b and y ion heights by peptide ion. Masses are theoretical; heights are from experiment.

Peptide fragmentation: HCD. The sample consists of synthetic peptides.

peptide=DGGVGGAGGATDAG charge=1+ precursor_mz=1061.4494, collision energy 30
BEGIN PEAKS
230.077   85.7 [b3+]
329.146   31.7 [b4+]
363.151   47.6 [y4+]
386.167   27.0 [b5+]
443.188   52.4 [b6+]
514.226   93.7 [b7+]
548.231   71.4 [y7+]
571.247   49.2 [b8+]
619.268   47.6 [y8+]
628.269   73.0 [b9+]
676.290   41.3 [y9+]
699.306   100.0 [b10+]
733.311   90.5 [y10+]
800.353   25.4 [b11+]
915.380   34.9 [b12+]
986.417   27.0 [b13+]
END PEAKS

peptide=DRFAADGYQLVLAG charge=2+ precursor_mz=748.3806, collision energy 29
BEGIN PEAKS
147.076   9.0 [y2+]
260.160   13.0 [y3+]
272.135   3.0 [b2+]
359.229   2.0 [y4+]
367.167   3.0 [b7++]
419.204   1.0 [b3+]
448.698   28.0 [b8++]
490.241   2.0 [b4+]
512.728   88.0 [b9++]
561.278   9.0 [b5+]
569.270   100.0 [b10++]
618.804   30.0 [b11++]
675.346   4.0 [b12++]
676.305   16.0 [b6+]
710.865   2.0 [b13++]
733.326   19.0 [b7+]
896.390   20.0 [b8+]
1024.448   93.0 [b9+]
1137.532   78.0 [b10+]
1236.601   68.0 [b11+]
1349.685   7.0 [b12+]
END PEAKS

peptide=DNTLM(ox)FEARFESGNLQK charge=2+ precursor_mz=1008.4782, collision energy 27
BEGIN PEAKS
147.113   50.0 [y1+]
275.171   75.0 [y2+]
331.125   50.0 [b3+]
388.255   25.0 [y3+]
646.352   75.0 [y6+]
843.419   25.0 [y14++]
950.965   100.0 [y16++]
1149.601   25.0 [y10+]
1278.644   25.0 [y11+]
1370.604   50.0 [b11+]
1741.785   50.0 [b15+]
END PEAKS

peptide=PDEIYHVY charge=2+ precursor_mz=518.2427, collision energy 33
BEGIN PEAKS
182.081   100.0 [y1+]
213.087   30.0 [b2+]
281.150   12.0 [y2+]
342.130   24.0 [b3+]
378.172   77.0 [b6++]
418.208   28.0 [y3+]
427.706   11.0 [b7++]
455.214   19.0 [b4+]
581.272   12.0 [y4+]
618.277   29.0 [b5+]
755.336   21.0 [b6+]
823.398   11.0 [y6+]
938.425   23.0 [y7+]
END PEAKS

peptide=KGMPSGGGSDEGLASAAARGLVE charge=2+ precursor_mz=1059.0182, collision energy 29
BEGIN PEAKS
186.124   3.0 [b2+]
247.129   2.0 [y2+]
317.164   29.0 [b3+]
414.217   3.0 [b4+]
501.249   7.0 [b5+]
573.336   6.0 [y5+]
615.292   4.0 [b7+]
644.373   8.0 [y6+]
672.313   4.0 [b8+]
715.410   11.0 [y7+]
759.345   3.0 [b9+]
786.447   9.0 [y8+]
808.897   2.0 [y18++]
850.905   13.0 [b19++]
852.413   1.0 [y19++]
873.479   21.0 [y9+]
874.372   21.0 [b10+]
879.415   3.0 [b20++]
900.940   100.0 [y20++]
935.957   20.0 [b21++]
944.516   23.0 [y10+]
966.460   20.0 [y21++]
985.492   46.0 [b22++]
994.971   15.0 [y22++]
1003.415   9.0 [b11+]
1057.600   5.0 [y11+]
1114.621   22.0 [y12+]
1173.521   5.0 [b13+]
1243.664   21.0 [y13+]
1358.691   3.0 [y14+]
1402.627   1.0 [b16+]
1445.723   2.0 [y15+]
1502.745   1.0 [y16+]
1559.766   1.0 [y17+]
END PEAKS

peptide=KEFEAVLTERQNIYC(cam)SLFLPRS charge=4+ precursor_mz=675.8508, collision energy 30
BEGIN PEAKS
106.050   4.0 [y1+]
236.648   1.0 [y4++]
262.151   1.0 [y2+]
310.182   3.0 [y5++]
359.204   37.0 [y3+]
405.213   2.0 [b3+]
459.750   1.0 [b8++]
472.288   28.0 [y4+]
482.584   4.0 [b12+++]
490.255   2.0 [y8++]
520.279   5.0 [b13+++]
574.633   2.0 [b14+++]
602.322   2.0 [b10++]
605.293   7.0 [b5+]
619.356   100.0 [y5+]
666.351   6.0 [b11++]
704.361   9.0 [b6+]
723.373   50.0 [b12++]
732.440   15.0 [y6+]
779.915   69.0 [b13++]
781.400   7.0 [b19+++]
817.445   4.0 [b7+]
819.472   31.0 [y7+]
861.446   21.0 [b14++]
918.493   2.0 [b8+]
941.462   7.0 [b15++]
942.475   7.0 [y15++]
979.503   16.0 [y8+]
984.978   13.0 [b16++]
999.017   2.0 [y16++]
1041.520   5.0 [b17++]
1115.054   2.0 [b18++]
1142.566   3.0 [y9+]
END PEAKS

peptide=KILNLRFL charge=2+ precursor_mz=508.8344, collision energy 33
BEGIN PEAKS
242.186   5.0 [b2+]
279.170   1.0 [y2+]
355.270   2.0 [b3+]
369.753   2.0 [b6++]
435.271   3.0 [y3+]
548.355   6.0 [y4+]
662.398   28.0 [y5+]
775.482   100.0 [y6+]
888.567   46.0 [y7+]
END PEAKS

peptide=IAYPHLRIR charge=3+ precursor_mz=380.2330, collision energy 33
BEGIN PEAKS
175.119   19.0 [y1+]
185.128   8.0 [b2+]
288.203   4.0 [y2+]
347.727   17.0 [y5++]
396.254   100.0 [y6++]
444.304   3.0 [y3+]
477.785   52.0 [y7++]
513.304   81.0 [y8++]
557.388   7.0 [y4+]
694.447   8.0 [y5+]
791.500   11.0 [y6+]
851.489   1.0 [b7+]
END PEAKS

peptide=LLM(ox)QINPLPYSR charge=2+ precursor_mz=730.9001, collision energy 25
BEGIN PEAKS
175.119   4.0 [y1+]
227.175   9.0 [b2+]
262.151   6.0 [y2+]
374.211   21.0 [b3+]
425.214   5.0 [y3+]
502.269   32.0 [b4+]
522.267   94.0 [y4+]
615.353   33.0 [b5+]
617.816   40.0 [y10++]
635.351   5.0 [y5+]
674.358   6.0 [y11++]
729.396   21.0 [b6+]
732.404   86.0 [y6+]
826.449   5.0 [b7+]
846.447   100.0 [y7+]
939.533   21.0 [b8+]
959.531   25.0 [y8+]
1087.589   25.0 [y9+]
1199.649   1.0 [b10+]
1234.625   7.0 [y10+]
END PEAKS

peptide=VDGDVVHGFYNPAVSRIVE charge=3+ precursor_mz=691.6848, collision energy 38
BEGIN PEAKS
148.060   25.0 [y1+]
215.103   21.0 [b2+]
247.129   5.0 [y2+]
272.124   13.0 [b3+]
387.151   31.0 [b4+]
435.756   19.0 [y8++]
486.219   12.0 [b5+]
516.314   6.0 [y4+]
545.254   2.0 [b10++]
585.288   4.0 [b6+]
603.346   50.0 [y5+]
676.354   2.0 [y12++]
702.414   100.0 [y6+]
722.347   13.0 [b7+]
744.883   6.0 [y13++]
773.452   57.0 [y7+]
779.368   11.0 [b8+]
870.504   89.0 [y8+]
926.437   16.0 [b9+]
984.547   9.0 [y9+]
987.489   2.0 [y18++]
1089.500   9.0 [b10+]
1147.611   8.0 [y10+]
1203.543   17.0 [b11+]
1294.679   4.0 [y11+]
1351.700   17.0 [y12+]
1488.759   7.0 [y13+]
END PEAKS